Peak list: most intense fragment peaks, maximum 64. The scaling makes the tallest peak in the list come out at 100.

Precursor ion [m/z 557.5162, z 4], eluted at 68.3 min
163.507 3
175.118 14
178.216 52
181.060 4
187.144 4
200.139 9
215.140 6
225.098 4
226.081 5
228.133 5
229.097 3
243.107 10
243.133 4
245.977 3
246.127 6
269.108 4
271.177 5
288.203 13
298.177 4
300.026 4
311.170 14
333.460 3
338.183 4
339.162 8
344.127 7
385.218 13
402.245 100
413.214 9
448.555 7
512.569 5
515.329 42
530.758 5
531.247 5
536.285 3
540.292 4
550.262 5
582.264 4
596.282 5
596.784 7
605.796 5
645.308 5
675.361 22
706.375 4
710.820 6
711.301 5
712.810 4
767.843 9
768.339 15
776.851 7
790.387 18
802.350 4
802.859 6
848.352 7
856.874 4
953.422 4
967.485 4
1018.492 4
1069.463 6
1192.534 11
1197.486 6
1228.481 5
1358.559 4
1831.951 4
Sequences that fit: {"QNIEDK(+114.04)VHMPMDC(+57.02)INIR": 0.99}
Modified residues: a diglycine remnant of ubiquitin on K6 and carbamidomethylation on C13; Mass error: +0.6 ppm; Explained intensity: 64%; Bonds covered: 8 of 16; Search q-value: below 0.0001; Source protein: Pleckstrin homology domain-containing family B member 2 (PLEKHB2, Q96CS7); Position in protein: 41-57; Measured neutral mass: 2226.036 Da; Residues the ladder does not order: Q1-N2, I3-M9, P10-M11
Peak identities: 175.118: y1, 200.139: internal-NI-28, 215.140: internal-IE-28, 225.098: b2-18, 226.081: b2-17, 228.133: internal-NI, 243.107: b2, 243.133: internal-IE, 269.108: internal-HM, 271.177: y2-17, 288.203: y2, 338.183: y5^2, 339.162: b3-17, 344.127: internal-PMD, 385.218: y3-17, 402.245: y3, 515.329: y4, 530.758: b8-18^2, 531.247: b8-17^2, 596.282: b9-18^2, 645.308: b10-17^2, 675.361: y5, 710.820: b11-17^2, 767.843: b12-18^2, 768.339: b12-17^2, 776.851: b12^2, 790.387: y6, 848.352: b13-17^2, 1018.492: y8, 1192.534: b9-17

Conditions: The sample originates from Homo sapiens. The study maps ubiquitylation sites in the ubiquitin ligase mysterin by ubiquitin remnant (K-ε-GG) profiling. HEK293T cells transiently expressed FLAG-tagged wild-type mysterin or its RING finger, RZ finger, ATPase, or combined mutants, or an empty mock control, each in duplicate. Sample details: strain: HEK293T; material: cells; genotype: mysterin RING finger mutant (H4014N) overexpression; extract: K-ε-GG ubiquitin remnant peptide enrichment. Digest: trypsin. Spectra from Orbitrap Fusion Lumos, fragmentation method HCD.